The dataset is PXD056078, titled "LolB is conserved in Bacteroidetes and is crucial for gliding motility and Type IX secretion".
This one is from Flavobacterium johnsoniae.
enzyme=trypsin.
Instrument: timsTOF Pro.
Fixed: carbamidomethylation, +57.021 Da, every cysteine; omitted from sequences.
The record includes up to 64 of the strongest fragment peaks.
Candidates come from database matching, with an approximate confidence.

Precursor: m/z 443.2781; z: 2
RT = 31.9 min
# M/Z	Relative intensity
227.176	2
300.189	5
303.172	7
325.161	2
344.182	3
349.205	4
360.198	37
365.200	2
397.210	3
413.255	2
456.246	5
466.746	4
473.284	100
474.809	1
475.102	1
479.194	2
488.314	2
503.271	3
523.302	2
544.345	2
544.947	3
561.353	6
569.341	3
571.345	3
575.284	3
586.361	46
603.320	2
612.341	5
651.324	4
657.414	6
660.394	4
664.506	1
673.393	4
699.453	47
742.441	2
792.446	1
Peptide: SVLIIGAGR, 99%
PTMs: none
Formula: C39H72N12O11
Precursor error: -3.1 ppm
Share of listed intensity explained: 77%
Cleavages seen: 5 of 8
Order not fixed by the main ion series: S1-V2, A7-R9
Labelled peaks:
y5+	473.28
y7+	699.45
y6+	586.36
y4+	360.20
y3+	303.17
y5-NH3+	456.25
b3+	300.19
y6-NH3+	569.34
LI internal	227.18